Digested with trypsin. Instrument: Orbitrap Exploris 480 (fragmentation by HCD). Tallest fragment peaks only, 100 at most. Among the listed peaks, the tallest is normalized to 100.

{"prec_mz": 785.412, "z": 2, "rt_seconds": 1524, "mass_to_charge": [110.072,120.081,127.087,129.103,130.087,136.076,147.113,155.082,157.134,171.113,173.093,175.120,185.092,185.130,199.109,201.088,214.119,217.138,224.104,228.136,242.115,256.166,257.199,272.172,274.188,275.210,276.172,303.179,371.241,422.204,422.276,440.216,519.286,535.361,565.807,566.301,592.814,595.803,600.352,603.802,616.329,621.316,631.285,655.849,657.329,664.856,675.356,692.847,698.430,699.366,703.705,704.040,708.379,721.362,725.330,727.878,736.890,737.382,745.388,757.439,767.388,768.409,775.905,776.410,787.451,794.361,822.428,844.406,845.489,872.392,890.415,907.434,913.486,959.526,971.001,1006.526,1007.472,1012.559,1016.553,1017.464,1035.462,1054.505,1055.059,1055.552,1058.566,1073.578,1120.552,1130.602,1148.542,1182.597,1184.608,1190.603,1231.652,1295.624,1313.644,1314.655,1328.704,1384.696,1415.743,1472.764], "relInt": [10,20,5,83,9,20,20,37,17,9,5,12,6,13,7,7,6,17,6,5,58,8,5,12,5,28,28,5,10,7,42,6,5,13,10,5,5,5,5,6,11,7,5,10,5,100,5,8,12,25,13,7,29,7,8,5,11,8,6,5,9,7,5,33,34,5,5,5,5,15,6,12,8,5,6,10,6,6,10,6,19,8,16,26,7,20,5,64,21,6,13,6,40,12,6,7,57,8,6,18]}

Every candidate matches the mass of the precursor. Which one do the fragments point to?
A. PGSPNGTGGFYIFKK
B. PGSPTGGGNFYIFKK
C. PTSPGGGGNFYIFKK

The answer is B.

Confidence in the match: high, 99%
Labelled peaks: 120.081 = Imm-F; 127.087 = a2; 129.103 = y1-H2O; 130.087 = y1-NH3; 136.076 = Imm-Y; 147.113 = y1; 155.082 = b2; 171.113 = internal PT-CO; 185.092 = internal SP; 199.109 = internal PT; 214.119 = a3; 224.104 = b3-H2O; 242.115 = b3; 257.199 = y2-H2O; 275.210 = y2; 276.172 = internal FK; 422.204 = b5-H2O; 422.276 = y3; 440.216 = b5; 535.361 = y4; 565.807 = y10²⁺; 616.329 = y11²⁺; 655.849 = y12-H2O²⁺; 664.856 = y12²⁺; 698.430 = y5; 699.366 = y13-H2O²⁺; 708.379 = y13²⁺; 725.330 = b9; 727.878 = y14-H2O²⁺; 736.890 = y14²⁺; 776.410 = prec-H2O²⁺; 845.489 = y6; 872.392 = b10; 959.526 = y7; 1016.553 = y8; 1035.462 = b11; 1073.578 = y9; 1120.552 = a12; 1130.602 = y10; 1148.542 = b12; 1231.652 = y11; 1295.624 = b13; 1328.704 = y12; 1415.743 = y13; 1472.764 = y14